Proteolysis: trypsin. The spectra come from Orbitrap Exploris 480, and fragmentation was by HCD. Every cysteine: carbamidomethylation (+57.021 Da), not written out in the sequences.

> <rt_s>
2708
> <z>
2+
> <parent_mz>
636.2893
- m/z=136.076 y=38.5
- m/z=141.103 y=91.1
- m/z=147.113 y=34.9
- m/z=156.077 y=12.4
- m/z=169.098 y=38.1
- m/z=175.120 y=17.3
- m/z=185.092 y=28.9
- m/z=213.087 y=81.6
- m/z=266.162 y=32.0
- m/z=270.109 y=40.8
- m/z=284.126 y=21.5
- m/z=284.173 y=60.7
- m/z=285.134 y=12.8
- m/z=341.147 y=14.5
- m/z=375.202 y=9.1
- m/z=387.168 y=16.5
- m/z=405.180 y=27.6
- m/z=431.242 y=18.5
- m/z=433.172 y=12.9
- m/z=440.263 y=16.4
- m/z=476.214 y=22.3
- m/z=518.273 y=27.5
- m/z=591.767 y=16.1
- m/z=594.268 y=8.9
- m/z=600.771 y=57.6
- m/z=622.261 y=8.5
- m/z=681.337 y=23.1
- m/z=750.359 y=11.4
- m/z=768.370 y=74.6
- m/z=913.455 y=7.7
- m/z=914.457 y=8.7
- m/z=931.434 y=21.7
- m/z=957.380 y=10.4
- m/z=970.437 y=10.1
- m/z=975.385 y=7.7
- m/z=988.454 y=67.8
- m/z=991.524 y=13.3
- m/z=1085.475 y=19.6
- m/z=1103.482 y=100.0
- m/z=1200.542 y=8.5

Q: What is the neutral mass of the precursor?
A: The m/z less the proton mass (1.00728), all multiplied by 2, is 1270.564 Da.

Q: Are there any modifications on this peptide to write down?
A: No modifications to list.

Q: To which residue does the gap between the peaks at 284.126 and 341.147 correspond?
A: The step is 57.021; glycine (G) has residue mass 57.021 and matches it.

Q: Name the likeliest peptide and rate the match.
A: APDGYSYSFHK (very high, 99%)

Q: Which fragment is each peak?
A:
136.076 imm Y
141.103 a2+
147.113 y1+
169.098 b2+
185.092 internal PD-CO
213.087 internal PD
266.162 y2-H2O+
270.109 internal PDG
284.126 b3+
284.173 y2+
285.134 internal FH
341.147 b4+
431.242 y3+
433.172 internal PDGY
518.273 y4+
591.767 y10-H2O++
600.771 y10++
681.337 y5+
750.359 y6-H2O+
768.370 y6+
931.434 y7+
970.437 y8-H2O+
988.454 y8+
1085.475 y9-H2O+
1103.482 y9+
1200.542 y10+

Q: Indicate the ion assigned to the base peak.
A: The ion at m/z 1103.482 is y9+, corresponding to the last 9 residues (DGYSYSFHK), charge 1+.

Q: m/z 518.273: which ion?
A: Peak m/z 518.273 -> y4+: the last 4 residues (SFHK), charge 1+.

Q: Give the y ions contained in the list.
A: y1, y2, y3, y4, y5, y6, y7, y8, y9 and y10.